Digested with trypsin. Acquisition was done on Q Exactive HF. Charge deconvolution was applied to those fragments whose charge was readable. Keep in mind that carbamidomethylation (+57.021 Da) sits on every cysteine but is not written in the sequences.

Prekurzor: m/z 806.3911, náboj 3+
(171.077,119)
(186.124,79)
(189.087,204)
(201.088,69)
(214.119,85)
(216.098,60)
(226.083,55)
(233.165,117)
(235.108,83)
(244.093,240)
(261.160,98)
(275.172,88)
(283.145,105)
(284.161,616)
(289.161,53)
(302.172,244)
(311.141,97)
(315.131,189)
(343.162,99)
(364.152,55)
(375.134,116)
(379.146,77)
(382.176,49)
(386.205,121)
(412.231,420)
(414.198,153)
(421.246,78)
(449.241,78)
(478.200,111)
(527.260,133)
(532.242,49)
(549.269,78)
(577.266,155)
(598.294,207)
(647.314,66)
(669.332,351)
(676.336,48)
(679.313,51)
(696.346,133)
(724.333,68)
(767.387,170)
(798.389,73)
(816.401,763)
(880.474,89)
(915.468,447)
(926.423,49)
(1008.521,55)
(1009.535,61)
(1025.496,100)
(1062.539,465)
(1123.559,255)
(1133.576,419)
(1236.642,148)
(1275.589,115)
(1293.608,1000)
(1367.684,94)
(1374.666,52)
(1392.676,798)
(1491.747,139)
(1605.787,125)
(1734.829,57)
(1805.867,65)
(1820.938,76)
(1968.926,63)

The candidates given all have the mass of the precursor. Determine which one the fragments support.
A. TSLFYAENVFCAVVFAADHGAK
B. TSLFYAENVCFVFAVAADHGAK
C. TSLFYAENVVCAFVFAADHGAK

TSLFYAENVVCAFVFAADHGAK, option C. How many b and y ions does each candidate match? 18 for A, 16 for B and 21 for C.

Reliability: 0.99
Peak identities: b2-H2O = 171.08, internal-NV-CO = 186.12, b2 = 189.09, internal-AE = 201.09, internal-NV = 214.12, internal-EN-CO = 216.10, internal-EN-H2O = 226.08, internal-LF-CO = 233.17, internal-YA = 235.11, internal-EN = 244.09, internal-LF = 261.16, y3 = 275.17, internal-FY-CO = 283.15, b3-H2O = 284.16, b3 = 302.17, internal-FY = 311.14, internal-AEN = 315.13, internal-ENV = 343.16, internal-YAE = 364.15, internal-CAF = 379.15, internal-FYA = 382.18, y4 = 412.23, internal-AENV = 414.20, a4 = 421.25, b4 = 449.24, y5 = 527.26, y6 = 598.29, y7 = 669.33, y8-H2O = 798.39, y8 = 816.40, y9 = 915.47, b8 = 926.42, b9 = 1025.50, y10 = 1062.54, y11 = 1133.58, y12-H2O = 1275.59, y12 = 1293.61, y13-H2O = 1374.67, y13 = 1392.68, y14 = 1491.75, y15 = 1605.79, y16 = 1734.83, y17 = 1805.87, y18 = 1968.93